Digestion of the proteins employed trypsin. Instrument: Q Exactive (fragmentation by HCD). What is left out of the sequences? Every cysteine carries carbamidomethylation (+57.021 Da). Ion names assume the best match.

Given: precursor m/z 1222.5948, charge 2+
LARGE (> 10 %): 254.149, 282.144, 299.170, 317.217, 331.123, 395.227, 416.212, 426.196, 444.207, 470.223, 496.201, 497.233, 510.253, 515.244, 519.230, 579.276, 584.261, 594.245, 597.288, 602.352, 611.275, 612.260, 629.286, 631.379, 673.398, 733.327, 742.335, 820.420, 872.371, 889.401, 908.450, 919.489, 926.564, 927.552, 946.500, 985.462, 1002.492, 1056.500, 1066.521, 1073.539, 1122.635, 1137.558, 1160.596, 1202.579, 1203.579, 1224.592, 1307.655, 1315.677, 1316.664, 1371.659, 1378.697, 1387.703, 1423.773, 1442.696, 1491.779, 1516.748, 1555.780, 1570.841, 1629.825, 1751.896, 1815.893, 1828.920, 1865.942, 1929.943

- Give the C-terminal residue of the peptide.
  Lysine (K)

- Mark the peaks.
  299.170 → int(LAN)
317.217 → y3
331.123 → b4
416.212 → a5
426.196 → b5-H2O
444.207 → b5
497.233 → b6-H2O
515.244 → b6
602.352 → y6
611.275 → b7-H2O
612.260 → b7-NH3
629.286 → b7
820.420 → y8
872.371 → b9-NH3
889.401 → b9
908.450 → y17 2+
919.489 → y9
985.462 → b10-NH3
1002.492 → b10
1056.500 → b11-NH3
1066.521 → y10
1137.558 → y11
1160.596 → y12-CH4SO
1202.579 → b12-H2O
1224.592 → y12
1307.655 → y13-CH4SO
1371.659 → y13
1378.697 → y14-CH4SO
1442.696 → y14
1491.779 → y15-CH4SO
1555.780 → y15
1751.896 → y17-CH4SO
1815.893 → y17
1865.942 → y18-CH4SO
1929.943 → y18

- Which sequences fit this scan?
  SGDALANPYLAFSAM[+15.9949]VM[+15.9949]AGLDGIK (confident)

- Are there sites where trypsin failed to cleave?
  Count: 0.

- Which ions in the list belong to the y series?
  y3, y6, y8, y9, y10, y11, y12, y13, y14, y15, y17 and y18.